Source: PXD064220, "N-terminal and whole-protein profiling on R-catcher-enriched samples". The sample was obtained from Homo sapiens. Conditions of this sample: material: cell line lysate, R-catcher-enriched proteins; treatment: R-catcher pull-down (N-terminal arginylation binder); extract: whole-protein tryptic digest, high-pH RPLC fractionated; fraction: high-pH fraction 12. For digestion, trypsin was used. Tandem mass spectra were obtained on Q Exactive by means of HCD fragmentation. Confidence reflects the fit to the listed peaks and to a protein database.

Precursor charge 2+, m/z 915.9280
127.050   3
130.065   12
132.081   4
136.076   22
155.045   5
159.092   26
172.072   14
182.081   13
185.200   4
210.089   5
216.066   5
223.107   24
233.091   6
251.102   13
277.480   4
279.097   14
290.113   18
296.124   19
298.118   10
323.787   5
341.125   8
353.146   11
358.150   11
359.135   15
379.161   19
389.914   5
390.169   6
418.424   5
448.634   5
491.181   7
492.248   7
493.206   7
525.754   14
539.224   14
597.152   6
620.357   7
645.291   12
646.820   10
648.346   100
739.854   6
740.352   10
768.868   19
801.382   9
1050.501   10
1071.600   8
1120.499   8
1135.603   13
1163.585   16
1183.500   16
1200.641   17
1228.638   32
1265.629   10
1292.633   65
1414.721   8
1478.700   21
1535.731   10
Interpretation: SYQLRPGTM[+15.9949]IEWGNY
How sure: 0.85
Other contenders: SYQLRP[+15.9949]GTMIEWGNY 0.10
The peaks do not settle the modification site.
Mods: oxidation on M9; Theoretical neutral mass: 1829.8407 Da; Precursor error: +0.4 ppm; Explained intensity: 66%; Cleavages seen: 10 of 14; Species: Homo sapiens; Peptide ends: one end was not made by the enzyme; Residues whose order the peaks leave open: S1-Y2, P6-M9
Identified fragments for the leading candidate: 136.08: imm Y, 159.09: imm W, 172.07: int GN, 182.08: y1, 223.11: a2, 233.09: b2-H2O, 251.10: b2, 279.10: y2-NH3, 296.12: y2, 353.15: y3, 358.15: int WGN, 379.16: b3, 390.17: int M[+15.9949]IE, 492.25: b4, 525.75: b9^2, 539.22: y4, 645.29: int PGTM[+15.9949]IE, 646.82: b11^2, 648.35: b5, 739.85: b12^2, 740.35: b12^2 iso1, 1050.50: b9, 1163.59: b10, 1183.50: y10, 1292.63: b11, 1478.70: b12, 1535.73: b13